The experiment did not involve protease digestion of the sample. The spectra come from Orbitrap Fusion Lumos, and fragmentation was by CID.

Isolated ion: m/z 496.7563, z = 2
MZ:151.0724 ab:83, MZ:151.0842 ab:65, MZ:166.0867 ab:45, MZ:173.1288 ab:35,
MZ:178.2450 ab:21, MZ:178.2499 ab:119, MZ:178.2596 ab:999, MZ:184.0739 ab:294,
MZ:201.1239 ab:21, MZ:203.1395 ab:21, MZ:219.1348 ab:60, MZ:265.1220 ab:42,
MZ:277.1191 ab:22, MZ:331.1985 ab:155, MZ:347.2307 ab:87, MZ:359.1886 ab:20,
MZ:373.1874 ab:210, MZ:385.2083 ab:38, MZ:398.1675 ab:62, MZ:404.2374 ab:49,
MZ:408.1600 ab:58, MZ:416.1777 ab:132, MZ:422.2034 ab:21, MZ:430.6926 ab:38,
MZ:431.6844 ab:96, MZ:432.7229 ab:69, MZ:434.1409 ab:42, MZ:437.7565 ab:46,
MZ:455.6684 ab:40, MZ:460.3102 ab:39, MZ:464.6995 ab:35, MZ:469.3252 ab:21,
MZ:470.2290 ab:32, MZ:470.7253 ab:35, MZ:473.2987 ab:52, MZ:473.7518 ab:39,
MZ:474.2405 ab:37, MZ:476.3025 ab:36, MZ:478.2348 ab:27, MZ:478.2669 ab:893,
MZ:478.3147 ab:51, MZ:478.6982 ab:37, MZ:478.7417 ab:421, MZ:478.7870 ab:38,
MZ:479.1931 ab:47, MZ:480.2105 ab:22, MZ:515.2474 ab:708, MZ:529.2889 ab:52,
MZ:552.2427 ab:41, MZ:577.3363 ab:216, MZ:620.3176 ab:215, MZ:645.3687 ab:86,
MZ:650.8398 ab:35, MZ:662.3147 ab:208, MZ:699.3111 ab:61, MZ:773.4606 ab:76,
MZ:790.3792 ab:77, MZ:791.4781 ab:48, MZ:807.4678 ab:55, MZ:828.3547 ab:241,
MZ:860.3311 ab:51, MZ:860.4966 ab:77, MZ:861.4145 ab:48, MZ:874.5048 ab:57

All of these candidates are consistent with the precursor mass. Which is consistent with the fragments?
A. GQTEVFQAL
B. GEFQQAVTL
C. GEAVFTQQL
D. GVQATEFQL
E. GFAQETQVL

(A)
Matched b and y ion counts: 9 for A, 1 for B, 1 for C, 1 for D and 1 for E.

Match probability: 0.99
Labelled peaks: [(203.1395, "y2"), (331.1985, "y3"), (478.2669, "y4"), (577.3363, "y5"), (416.1777, "b4"), (515.2474, "b5"), (662.3147, "b6"), (790.3792, "b7"), (861.4145, "b8"), (398.1675, "b4-H2O")]